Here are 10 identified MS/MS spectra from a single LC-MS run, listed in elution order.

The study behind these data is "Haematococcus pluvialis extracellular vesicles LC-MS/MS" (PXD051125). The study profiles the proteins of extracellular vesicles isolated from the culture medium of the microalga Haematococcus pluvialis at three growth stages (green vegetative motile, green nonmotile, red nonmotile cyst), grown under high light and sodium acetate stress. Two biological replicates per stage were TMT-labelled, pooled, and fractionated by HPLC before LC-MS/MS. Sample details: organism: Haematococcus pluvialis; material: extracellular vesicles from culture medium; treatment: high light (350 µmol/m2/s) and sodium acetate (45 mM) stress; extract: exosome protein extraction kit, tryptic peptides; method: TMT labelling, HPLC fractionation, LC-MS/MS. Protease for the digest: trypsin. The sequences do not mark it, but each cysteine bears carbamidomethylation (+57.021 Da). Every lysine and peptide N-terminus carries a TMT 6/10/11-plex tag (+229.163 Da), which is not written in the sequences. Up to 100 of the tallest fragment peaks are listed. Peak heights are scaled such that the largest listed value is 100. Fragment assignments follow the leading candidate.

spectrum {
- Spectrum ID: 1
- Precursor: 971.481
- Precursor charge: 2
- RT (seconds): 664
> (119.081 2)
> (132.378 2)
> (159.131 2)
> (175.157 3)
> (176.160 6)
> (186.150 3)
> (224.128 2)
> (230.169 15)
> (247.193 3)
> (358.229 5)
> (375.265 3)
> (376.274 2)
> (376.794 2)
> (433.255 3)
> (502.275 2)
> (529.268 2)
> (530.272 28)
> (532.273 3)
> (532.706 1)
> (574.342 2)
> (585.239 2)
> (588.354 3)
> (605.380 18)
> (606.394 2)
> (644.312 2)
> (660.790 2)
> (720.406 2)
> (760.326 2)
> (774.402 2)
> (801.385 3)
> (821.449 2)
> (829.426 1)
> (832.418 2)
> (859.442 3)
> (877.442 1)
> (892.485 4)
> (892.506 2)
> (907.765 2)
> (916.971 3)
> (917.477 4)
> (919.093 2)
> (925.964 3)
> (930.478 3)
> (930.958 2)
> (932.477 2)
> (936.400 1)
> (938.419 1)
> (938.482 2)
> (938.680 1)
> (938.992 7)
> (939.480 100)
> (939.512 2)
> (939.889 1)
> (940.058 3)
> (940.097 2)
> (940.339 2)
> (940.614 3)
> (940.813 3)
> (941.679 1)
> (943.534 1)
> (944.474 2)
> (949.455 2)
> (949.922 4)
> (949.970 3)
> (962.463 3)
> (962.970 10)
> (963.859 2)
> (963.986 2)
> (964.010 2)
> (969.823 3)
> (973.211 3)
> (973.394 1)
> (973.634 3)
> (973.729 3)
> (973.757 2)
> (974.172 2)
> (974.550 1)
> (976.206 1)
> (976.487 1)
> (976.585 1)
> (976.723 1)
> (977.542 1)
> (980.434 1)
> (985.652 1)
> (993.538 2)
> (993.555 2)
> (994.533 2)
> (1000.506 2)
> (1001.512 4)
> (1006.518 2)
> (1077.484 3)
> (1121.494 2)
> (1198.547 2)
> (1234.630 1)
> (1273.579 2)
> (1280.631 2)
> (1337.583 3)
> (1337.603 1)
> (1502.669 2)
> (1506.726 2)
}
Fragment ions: y1 +K = 376.274; y3 +TQ = 605.380; y4 +D = 720.406; y5 +T = 821.449; y6 +A = 892.485; y7 +T = 993.538; b1 +Q = 358.229; b3 +GD = 530.272; b4 +N = 644.312; b9 = 1121.494; b11 +TD = 1337.583; y3-NH3 = 588.354; y10-H2O = 1280.631; b11-CH4SO = 1273.579; a3 = 502.275; precursor-CH4SO 2+ = 939.480; precursor-H2O 2+ = 962.463; precursor-NH3 2+ = 962.970; tag ion = 230.169
Proposed peptide: QGDNTGM(+15.99)TATDTQK - 99%
Chemical formula: C72[13C]8H134N20[15N]2O31S; Order not shown by the fragments: G2-D3, T5-M7, T12-Q13

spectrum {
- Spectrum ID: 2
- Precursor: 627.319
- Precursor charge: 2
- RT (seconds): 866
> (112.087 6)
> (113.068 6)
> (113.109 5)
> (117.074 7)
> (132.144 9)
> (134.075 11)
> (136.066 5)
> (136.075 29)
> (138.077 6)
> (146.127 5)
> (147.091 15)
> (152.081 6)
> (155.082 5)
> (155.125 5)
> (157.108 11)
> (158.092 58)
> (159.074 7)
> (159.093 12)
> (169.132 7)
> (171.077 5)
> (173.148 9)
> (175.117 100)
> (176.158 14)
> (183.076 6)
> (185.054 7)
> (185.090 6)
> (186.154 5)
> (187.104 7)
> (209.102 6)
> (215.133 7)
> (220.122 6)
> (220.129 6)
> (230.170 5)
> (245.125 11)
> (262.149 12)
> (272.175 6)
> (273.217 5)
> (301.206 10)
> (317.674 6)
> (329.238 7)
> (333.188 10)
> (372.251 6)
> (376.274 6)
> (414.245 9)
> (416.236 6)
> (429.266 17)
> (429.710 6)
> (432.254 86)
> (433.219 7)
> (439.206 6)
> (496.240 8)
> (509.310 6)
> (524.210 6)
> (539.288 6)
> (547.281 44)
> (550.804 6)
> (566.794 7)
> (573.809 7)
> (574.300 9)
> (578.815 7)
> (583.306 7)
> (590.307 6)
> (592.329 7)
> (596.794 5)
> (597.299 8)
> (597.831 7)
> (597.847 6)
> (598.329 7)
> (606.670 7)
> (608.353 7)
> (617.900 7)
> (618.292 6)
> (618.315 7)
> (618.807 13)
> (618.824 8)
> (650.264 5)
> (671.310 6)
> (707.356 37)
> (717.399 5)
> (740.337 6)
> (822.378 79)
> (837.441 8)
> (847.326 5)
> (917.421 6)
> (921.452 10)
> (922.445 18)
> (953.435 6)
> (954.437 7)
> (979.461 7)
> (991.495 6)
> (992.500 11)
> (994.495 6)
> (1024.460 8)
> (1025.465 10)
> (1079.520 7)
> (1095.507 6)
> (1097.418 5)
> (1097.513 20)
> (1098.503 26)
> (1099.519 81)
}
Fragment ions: y1 +R = 175.117; y2 +S = 262.149; y3 +A = 333.188; y4 +V = 432.254; y5 +D = 547.281; y8 +QYD = 953.435; b1 +A = 301.206; b2 +Q = 429.266; b3 +Y = 592.329; b4 +D = 707.356; b5 +D = 822.378; b6 +V = 921.452; b7 +A = 992.500; b8 +S = 1079.520; y1-H2O = 157.108; y1-NH3 = 158.092; y2-NH3 = 245.125; y4-H2O = 414.245; a1 = 273.217; precursor-H2O 2+ = 618.315; precursor-NH3 2+ = 618.807; imm. R-NH3 = 112.087; imm. Y = 136.075; tag ion = 230.170; y1-NH3 iso1 = 159.093
Proposed peptide: AQYDDVASR - 99%
Chemical formula: C50[13C]4H85N14[15N]O19; Order not shown by the fragments: none

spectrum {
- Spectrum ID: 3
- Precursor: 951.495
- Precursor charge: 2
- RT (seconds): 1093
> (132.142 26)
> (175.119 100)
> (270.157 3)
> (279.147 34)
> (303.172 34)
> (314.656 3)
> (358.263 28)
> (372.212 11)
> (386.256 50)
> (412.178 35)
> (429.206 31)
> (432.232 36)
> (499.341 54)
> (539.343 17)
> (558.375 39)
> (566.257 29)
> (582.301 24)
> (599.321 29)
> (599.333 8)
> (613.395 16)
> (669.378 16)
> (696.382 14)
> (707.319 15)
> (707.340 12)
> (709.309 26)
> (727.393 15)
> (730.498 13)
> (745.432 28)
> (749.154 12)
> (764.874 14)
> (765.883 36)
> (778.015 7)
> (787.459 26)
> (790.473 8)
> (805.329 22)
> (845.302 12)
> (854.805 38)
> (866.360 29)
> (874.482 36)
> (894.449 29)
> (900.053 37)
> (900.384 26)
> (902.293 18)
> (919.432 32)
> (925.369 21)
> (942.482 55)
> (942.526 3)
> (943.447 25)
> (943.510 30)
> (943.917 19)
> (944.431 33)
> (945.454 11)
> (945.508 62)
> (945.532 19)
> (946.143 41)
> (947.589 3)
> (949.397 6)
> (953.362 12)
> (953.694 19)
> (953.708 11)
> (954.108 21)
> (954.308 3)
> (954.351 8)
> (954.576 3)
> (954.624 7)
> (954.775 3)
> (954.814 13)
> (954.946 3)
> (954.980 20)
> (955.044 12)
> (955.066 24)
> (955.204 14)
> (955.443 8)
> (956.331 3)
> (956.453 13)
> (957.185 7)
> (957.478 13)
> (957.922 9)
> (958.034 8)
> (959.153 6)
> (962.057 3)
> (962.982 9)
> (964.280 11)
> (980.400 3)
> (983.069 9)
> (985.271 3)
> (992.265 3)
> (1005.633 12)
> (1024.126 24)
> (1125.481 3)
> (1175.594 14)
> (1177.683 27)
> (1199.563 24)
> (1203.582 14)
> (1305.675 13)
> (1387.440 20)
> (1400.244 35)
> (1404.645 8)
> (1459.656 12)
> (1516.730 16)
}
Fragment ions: y1 +R = 175.119; y2 +Q = 303.172; y5 +PAQ = 599.321; y6 +Q = 727.393; y8 +TE = 957.478; y15 = 1516.730; b2 +GV = 386.256; b3 +L = 499.341; b5 +GG = 613.395; b7 +SS = 787.459; b8 +S = 874.482; b9 +A = 945.532; b11 +TE = 1175.594; y5-NH3 = 582.301; a2 = 358.263; precursor-H2O 2+ = 942.482
Proposed peptide: GVLGGSSSATEQPAQQR - 98%
Chemical formula: C75[13C]4H133N24[15N]O29; Order not shown by the fragments: G1-V2, T10-E11, P13-Q15

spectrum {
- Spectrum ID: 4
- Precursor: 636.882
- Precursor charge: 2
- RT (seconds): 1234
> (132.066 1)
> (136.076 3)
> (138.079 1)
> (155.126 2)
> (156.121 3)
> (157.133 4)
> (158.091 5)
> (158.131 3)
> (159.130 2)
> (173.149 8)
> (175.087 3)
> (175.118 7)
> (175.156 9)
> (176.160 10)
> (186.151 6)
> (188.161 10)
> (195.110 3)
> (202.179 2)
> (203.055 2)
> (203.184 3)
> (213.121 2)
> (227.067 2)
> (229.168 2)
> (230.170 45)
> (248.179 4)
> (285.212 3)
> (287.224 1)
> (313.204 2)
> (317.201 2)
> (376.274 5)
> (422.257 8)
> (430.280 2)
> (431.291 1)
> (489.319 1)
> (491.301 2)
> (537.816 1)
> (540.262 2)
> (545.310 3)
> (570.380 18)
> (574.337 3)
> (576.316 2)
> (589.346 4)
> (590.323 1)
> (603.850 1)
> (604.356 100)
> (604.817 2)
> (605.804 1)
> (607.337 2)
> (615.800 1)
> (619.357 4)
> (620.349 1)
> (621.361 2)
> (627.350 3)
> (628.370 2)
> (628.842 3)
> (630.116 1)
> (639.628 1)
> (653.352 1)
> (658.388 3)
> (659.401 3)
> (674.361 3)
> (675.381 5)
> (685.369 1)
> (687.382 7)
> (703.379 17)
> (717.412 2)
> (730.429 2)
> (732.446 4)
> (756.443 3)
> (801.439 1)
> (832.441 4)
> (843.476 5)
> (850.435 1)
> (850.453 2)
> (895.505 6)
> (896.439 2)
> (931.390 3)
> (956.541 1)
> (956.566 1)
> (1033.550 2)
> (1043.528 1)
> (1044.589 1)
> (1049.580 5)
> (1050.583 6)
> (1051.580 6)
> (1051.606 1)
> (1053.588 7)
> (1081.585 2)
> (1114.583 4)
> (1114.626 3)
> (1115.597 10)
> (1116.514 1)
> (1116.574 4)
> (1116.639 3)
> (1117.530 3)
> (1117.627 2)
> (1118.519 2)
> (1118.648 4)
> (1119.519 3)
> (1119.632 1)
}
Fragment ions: y1 +K = 376.274; y3 +PP = 570.380; y5 +GE = 756.443; y6 +S = 843.476; y7 +L = 956.566; b1 +S = 317.201; b2 +L = 430.280; b4 +SG = 574.337; b5 +E = 703.379; b5-H2O = 685.369; a3 = 489.319; a5 = 675.381; precursor-NH3 2+ = 628.370; tag ion = 230.170
Proposed peptide: SLSGEPPK - 90%
Chemical formula: C51[13C]8H99N11[15N]2O17; Order not shown by the fragments: none

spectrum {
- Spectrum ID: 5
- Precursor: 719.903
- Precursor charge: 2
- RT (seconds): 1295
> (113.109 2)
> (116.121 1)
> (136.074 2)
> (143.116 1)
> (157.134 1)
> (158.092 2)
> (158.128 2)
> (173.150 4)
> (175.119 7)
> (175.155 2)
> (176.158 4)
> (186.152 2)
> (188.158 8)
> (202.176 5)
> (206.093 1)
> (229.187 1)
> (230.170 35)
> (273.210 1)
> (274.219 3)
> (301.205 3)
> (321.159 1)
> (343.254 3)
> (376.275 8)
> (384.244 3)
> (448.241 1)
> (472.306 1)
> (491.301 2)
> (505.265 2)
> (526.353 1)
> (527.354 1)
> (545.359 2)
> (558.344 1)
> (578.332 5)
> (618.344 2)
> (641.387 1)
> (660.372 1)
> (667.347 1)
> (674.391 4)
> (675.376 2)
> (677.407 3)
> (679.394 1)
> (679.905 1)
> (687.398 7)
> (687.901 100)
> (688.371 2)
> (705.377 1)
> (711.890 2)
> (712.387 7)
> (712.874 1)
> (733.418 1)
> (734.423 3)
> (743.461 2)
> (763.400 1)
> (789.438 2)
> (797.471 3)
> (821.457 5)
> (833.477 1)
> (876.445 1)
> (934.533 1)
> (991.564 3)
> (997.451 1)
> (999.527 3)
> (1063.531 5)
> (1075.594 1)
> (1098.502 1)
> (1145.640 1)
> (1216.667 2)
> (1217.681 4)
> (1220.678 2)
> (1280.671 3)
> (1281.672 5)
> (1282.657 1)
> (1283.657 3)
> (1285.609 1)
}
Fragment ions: y1 +K = 376.275; y2 +D = 491.301; y3 +S = 578.332; y4 +V = 677.407; y5 +G = 734.423; y6 +S = 821.457; y7 +I = 934.533; y8 +G = 991.564; b1 +A = 301.205; b2 +M(+15.99) = 448.241; b3 +G = 505.265; b4 +I = 618.344; b5 +S = 705.377; b9 = 1063.531; y4-NH3 = 660.372; b2-CH4SO = 384.244; b7-CH4SO = 797.471; b9-CH4SO = 999.527; a1 = 273.210; precursor-CH4SO 2+ = 687.901; tag ion = 230.170
Proposed peptide: AM(+15.99)GISGVSDK - 99%
Chemical formula: C55[13C]8H109N13[15N]2O20S; Order not shown by the fragments: none

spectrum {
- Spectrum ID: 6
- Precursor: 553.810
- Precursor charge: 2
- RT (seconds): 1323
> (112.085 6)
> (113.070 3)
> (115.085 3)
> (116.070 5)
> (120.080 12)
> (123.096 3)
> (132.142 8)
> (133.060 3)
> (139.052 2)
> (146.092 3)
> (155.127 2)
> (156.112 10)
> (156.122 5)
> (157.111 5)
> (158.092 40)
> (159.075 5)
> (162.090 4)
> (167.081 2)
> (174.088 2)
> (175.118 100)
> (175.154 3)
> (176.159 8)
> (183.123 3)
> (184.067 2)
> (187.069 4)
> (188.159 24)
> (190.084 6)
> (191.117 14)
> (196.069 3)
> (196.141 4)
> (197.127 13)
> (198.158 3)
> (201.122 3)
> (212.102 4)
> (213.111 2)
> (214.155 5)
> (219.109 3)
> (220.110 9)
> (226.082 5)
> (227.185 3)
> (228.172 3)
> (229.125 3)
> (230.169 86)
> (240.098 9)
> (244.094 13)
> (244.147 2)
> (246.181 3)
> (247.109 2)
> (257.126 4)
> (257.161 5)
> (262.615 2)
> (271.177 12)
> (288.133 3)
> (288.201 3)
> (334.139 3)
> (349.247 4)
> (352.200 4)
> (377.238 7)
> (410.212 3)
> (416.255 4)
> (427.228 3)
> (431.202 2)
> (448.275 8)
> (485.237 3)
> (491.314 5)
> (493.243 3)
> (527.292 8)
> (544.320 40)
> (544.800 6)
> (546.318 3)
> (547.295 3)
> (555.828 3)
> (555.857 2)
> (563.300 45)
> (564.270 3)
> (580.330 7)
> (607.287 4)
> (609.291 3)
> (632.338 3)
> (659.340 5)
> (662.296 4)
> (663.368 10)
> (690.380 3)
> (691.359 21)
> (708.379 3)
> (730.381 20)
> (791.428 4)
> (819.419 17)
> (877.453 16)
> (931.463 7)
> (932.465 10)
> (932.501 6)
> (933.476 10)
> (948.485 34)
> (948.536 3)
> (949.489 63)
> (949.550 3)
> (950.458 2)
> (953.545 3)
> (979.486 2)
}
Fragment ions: y1 +R = 175.118; y2 +L = 288.201; y3 +Q = 416.255; y4 +Q = 544.320; y5 +D = 659.340; y6 +A = 730.381; b1 +F = 377.238; b2 +A = 448.275; b3 +D = 563.300; b4 +Q = 691.359; b5 +Q = 819.419; b6 +L = 932.501; y1-NH3 = 158.092; y2-NH3 = 271.177; y4-NH3 = 527.292; a1 = 349.247; a4 = 663.368; precursor-H2O 2+ = 544.800; int. DQQL = 485.237; imm. F = 120.080; tag ion = 230.169
Proposed peptide: FADQQLR - 98%
Chemical formula: C46[13C]4H80N13[15N]O14; Order not shown by the fragments: none

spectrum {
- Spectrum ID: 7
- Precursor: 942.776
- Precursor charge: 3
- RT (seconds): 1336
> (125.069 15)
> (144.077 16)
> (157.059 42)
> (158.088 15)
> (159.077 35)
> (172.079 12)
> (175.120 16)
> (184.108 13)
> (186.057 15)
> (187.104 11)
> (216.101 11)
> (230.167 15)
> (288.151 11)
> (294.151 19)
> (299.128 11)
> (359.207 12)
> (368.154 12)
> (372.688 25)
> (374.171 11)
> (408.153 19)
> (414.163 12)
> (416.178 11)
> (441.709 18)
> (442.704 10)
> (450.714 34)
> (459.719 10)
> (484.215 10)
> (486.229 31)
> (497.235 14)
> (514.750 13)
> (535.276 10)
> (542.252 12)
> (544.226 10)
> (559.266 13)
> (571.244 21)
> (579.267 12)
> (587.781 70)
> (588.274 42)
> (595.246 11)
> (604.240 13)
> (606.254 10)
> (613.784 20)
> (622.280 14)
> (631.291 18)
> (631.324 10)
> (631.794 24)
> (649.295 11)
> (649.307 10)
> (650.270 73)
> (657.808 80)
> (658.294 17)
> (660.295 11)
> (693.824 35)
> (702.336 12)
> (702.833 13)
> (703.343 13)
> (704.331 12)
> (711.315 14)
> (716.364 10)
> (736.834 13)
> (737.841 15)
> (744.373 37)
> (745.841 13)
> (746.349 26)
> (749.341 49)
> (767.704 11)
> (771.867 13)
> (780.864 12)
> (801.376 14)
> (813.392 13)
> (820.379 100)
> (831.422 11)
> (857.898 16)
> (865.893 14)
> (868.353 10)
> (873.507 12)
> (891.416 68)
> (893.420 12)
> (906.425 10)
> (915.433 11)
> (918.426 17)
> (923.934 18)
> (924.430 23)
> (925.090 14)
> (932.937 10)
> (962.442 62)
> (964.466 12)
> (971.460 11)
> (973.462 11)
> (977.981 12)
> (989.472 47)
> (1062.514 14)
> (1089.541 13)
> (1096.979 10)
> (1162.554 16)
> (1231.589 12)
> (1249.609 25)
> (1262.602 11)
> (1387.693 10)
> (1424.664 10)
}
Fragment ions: y1 +R = 175.120; y6 = 650.270; y7 +V = 749.341; y8 +A = 820.379; y9 +A = 891.416; y10 +A = 962.442; y12 +TV = 1162.554; y13 +S = 1249.609; b1 +E = 359.207; b5 = 744.373; b7 +SS = 918.426; b8 +A = 989.472; y13-H2O = 1231.589; y14-NH3 2+ = 660.295; y15-H2O 2+ = 703.343; b6-H2O = 813.392; b8-H2O = 971.460
Proposed peptide: EPSNSSSAQGSAASSSTVAAAVSEGSDR - 90%
Chemical formula: C108[13C]4H185N34[15N]O50; Order not shown by the fragments: P2-S5, Q9-S15, T17-V18, S23-D27

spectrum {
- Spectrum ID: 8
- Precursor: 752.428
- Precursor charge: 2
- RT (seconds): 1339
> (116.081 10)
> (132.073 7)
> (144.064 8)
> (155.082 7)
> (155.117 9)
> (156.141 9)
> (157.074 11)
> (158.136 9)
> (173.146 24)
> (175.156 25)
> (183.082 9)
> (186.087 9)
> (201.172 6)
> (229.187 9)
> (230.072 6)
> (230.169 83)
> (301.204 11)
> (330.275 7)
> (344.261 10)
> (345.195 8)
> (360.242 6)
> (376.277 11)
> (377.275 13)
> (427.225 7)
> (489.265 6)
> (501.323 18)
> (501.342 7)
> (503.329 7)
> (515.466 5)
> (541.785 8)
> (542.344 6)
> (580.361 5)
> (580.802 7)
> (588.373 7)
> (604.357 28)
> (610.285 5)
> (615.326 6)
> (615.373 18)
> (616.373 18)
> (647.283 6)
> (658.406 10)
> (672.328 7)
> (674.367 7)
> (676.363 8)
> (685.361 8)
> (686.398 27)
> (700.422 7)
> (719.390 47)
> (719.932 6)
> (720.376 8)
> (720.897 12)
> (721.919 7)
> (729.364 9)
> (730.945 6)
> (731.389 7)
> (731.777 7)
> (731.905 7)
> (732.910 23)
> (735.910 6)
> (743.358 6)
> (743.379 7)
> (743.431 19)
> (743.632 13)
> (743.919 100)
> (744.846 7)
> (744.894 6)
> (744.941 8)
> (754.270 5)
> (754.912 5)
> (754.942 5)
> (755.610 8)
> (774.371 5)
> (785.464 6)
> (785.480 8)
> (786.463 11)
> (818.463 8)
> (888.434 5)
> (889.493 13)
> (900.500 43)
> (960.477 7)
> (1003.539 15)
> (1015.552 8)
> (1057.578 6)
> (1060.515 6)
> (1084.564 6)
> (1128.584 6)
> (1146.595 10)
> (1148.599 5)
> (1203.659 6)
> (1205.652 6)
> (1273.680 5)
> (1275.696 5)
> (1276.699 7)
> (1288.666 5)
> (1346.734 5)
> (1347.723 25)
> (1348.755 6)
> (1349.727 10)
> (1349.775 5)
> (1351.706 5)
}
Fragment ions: y1 +K = 376.277; y3 +NN = 604.357; y4 +D = 719.390; y5 +V = 818.463; y6 +A = 889.493; y7 +N = 1003.539; y9 +SL = 1203.659; b1 +A = 301.204; b3 +SL = 501.323; b4 +N = 615.373; b5 +A = 686.398; b6 +V = 785.464; b7 +D = 900.500; b9 +NN = 1128.584; a2 = 360.242; a5 = 658.406; precursor-H2O 2+ = 743.431; precursor-NH3 2+ = 743.919; tag ion = 230.169
Proposed peptide: ASLNAVDNNK - 99%
Chemical formula: C58[13C]8H112N16[15N]2O21; Order not shown by the fragments: S2-L3

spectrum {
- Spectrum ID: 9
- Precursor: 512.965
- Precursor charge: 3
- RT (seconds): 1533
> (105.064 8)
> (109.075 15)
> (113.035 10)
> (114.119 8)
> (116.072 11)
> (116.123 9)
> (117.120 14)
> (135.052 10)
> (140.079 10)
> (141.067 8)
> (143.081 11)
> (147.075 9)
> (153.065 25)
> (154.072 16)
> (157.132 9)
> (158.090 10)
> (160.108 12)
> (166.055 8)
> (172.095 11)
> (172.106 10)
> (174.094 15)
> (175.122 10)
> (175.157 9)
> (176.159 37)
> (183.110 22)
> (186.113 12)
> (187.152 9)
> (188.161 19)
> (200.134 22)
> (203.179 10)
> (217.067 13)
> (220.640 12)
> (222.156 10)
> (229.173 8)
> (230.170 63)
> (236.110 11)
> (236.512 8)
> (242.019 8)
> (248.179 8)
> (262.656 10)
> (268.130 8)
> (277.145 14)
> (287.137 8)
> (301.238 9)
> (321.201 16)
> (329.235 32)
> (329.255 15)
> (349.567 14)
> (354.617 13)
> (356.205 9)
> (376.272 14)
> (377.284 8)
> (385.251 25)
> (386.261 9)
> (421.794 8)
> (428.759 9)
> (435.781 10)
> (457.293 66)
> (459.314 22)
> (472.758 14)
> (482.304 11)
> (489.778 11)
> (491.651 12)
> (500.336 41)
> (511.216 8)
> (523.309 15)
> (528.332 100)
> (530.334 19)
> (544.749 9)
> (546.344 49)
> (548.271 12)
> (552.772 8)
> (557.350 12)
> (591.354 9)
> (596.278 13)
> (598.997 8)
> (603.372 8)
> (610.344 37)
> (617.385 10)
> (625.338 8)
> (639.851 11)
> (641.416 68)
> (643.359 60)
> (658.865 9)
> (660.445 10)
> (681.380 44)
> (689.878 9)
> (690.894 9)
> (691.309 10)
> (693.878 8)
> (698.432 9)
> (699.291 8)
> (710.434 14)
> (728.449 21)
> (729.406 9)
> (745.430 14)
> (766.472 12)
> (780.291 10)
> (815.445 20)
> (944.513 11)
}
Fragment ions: y1 +K = 376.272; y2 +M(+15.99) = 523.309; y3 +S = 610.344; y4 +A = 681.380; b1 +V = 329.235; b2 +Q = 457.293; b3 +A = 528.332; b4 +L = 641.416; b5 +S = 728.449; y2-CH4SO = 459.314; y3-CH4SO = 546.344; b5-H2O = 710.434; a1 = 301.238; a3 = 500.336; tag ion = 230.170
Proposed peptide: VQALSQASM(+15.99)K - 99%
Chemical formula: C60[13C]8H119N15[15N]2O20S; Order not shown by the fragments: none

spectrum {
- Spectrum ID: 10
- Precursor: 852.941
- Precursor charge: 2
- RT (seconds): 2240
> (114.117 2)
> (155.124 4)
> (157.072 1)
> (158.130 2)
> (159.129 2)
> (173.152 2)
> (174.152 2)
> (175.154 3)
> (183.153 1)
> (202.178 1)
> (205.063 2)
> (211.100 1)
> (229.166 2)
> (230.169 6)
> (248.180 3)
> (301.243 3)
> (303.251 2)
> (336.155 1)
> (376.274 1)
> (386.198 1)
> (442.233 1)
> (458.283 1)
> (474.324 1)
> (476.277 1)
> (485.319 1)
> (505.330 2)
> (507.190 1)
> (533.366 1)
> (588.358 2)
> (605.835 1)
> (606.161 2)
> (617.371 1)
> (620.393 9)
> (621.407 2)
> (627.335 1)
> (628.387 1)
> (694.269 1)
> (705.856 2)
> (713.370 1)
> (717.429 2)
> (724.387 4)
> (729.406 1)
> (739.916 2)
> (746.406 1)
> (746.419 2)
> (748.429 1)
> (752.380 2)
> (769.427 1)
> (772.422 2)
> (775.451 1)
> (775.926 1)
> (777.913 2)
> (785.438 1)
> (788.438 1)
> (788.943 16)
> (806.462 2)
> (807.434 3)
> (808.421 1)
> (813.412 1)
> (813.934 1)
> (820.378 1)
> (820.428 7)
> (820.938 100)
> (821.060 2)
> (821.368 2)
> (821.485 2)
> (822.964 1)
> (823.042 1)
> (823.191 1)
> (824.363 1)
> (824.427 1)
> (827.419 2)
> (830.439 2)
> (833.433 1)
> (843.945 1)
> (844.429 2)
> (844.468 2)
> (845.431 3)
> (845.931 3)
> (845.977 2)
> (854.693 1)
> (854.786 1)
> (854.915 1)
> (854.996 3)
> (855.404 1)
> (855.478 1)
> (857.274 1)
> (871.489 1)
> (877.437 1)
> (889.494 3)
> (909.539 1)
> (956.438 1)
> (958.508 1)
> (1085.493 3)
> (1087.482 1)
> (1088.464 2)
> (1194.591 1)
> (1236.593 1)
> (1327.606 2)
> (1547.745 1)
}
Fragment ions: y1 +K = 376.274; y3 +PF = 620.393; y5 +GE = 806.462; b2 +VM(+15.99) = 476.277; b4 +FE = 752.380; b6 +M(+15.99)G = 956.438; b7 +E = 1085.493; y2-H2O = 505.330; y5-H2O = 788.438; y6-CH4SO = 889.494; a1 = 301.243; a4 = 724.387; precursor-CH4SO 2+ = 820.938; precursor-H2O 2+ = 843.945; precursor-NH3 2+ = 844.429; tag ion = 230.169
Proposed peptide: VM(+15.99)FEM(+15.99)GEPFK - 90%
Chemical formula: C72[13C]8H123N13[15N]2O21S2; Order not shown by the fragments: V1-M2, F3-E4, P8-F9